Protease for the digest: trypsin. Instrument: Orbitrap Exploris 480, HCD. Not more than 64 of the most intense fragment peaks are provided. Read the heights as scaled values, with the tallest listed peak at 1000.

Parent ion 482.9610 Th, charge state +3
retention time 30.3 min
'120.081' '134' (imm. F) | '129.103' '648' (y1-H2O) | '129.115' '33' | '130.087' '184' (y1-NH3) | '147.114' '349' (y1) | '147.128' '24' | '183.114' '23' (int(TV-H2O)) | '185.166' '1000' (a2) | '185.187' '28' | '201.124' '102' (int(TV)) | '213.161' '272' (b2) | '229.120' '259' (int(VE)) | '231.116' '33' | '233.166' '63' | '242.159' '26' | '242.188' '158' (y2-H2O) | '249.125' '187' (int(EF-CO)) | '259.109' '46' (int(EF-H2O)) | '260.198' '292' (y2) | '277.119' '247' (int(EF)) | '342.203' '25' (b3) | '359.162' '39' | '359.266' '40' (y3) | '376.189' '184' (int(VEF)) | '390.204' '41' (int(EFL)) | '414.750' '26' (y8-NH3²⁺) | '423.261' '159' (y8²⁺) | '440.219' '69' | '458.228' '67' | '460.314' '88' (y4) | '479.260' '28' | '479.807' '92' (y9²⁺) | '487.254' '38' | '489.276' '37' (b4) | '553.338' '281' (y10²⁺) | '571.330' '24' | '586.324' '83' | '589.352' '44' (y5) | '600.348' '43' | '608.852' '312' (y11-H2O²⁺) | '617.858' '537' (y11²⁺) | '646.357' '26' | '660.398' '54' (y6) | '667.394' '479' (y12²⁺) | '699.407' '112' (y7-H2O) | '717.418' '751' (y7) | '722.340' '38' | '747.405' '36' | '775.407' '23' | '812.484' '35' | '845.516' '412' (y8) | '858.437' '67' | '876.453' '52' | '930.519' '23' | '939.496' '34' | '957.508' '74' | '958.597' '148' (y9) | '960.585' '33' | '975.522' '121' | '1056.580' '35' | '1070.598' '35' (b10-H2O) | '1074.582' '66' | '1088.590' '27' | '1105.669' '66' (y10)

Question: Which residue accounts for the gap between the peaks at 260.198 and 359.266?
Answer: A residue mass of 99.068, that of valine (V), matches the observed gap of 99.068.

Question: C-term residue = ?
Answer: Lysine, written K.

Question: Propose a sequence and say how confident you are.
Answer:
* IVEFLKGAETVIK: 0.99

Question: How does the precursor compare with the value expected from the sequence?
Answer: Calculation gives m/z 482.9571, hence an error of +8.1 ppm.

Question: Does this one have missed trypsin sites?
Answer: Missed sites: 1, after K6.